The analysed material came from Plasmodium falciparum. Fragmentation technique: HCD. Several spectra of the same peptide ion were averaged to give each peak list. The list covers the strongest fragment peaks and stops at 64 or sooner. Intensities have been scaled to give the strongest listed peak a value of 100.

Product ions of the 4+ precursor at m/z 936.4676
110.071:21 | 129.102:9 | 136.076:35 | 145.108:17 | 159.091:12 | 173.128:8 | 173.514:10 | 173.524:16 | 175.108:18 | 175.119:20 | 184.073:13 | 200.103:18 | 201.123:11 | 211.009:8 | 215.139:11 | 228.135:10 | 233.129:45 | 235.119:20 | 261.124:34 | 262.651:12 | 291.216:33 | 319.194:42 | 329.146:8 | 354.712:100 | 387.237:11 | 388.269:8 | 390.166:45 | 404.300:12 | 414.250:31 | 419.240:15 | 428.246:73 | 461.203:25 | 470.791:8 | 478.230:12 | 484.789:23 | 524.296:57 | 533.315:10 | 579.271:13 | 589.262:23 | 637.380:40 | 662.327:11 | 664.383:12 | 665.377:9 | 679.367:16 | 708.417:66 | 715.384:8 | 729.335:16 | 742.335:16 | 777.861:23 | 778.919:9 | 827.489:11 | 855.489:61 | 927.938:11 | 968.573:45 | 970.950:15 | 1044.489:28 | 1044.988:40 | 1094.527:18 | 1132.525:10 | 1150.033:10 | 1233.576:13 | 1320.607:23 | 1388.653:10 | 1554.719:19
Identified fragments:
mz,ion
175.119,y1
419.240,y3
579.271,y4
742.335,y5
1132.525,y8
1233.576,y9
1320.607,y10
729.335,y11++
1554.719,y12
777.861,y12++
970.950,y16++
1044.489,y17++
387.237,b2
524.296,b3
262.651,b3++
637.380,b4
319.194,b4++
708.417,b5
354.712,b5++
855.489,b6
428.246,b6++
968.573,b7
484.789,b7++
533.315,b8++
679.367,b10++
778.919,b12++
827.489,a6
173.128,int. SL-CO
200.103,int. AQ
201.123,int. SL
228.135,int. QV
233.129,int. PY-CO
235.119,int. PH
261.124,int. PY
329.146,int. EAQ
390.166,int. PYE
461.203,int. PYEA
589.262,int. PYEAQ
110.071,imm H
136.076,imm Y
145.108,intact tag
1044.988,y17++ isotope
Interpretation: (+144.10)-EIHLAFLPYEAQVFSLDAPHSTYNLYC(+57.02)PFR [99%]
Calculated mass: 3741.8412 Da